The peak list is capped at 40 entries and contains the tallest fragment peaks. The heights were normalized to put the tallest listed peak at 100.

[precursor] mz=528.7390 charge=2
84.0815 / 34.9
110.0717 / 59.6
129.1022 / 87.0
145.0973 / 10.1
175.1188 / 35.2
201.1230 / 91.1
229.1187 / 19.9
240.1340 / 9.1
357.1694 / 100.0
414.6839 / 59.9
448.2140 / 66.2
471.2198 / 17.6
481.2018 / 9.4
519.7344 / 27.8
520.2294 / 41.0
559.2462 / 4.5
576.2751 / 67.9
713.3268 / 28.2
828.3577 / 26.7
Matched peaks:
175.12 → y1 +R
448.21 → y4 +GSE
576.28 → y5 +Q
713.33 → y6 +H
357.17 → y6^2+
828.36 → y7 +D
414.68 → y7^2+
471.22 → y8^2+ +L
229.12 → b2 +DL
481.20 → b4 +DH
559.25 → y5-NH3
201.12 → a2
519.73 → p-H2O^2+
520.23 → p-NH3^2+
110.07 → Imm-H
Proposed peptide: DLDHQGSER
Estimated confidence: 0.99
Mods: none | Molecular formula: C41H65N15O18 | Calculated mass: 1055.4632 Da | Intensity explained: 82% | Cleavages seen: 6 of 8 | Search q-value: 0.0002 | Neutral mass: 1055.463 Da | Residues the ladder does not order: G6-E8

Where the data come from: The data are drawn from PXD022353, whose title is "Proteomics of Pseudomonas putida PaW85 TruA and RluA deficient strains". The biological source of the sample is Pseudomonas putida KT2440. Recorded for this sample: strain: PaW85 (KT2440 isogenic); material: whole cells; genotype: wild type; medium: M9 glucose + casamino acids; time: mid-log phase. Digestion: trypsin. Acquisition instrument: LTQ Orbitrap XL.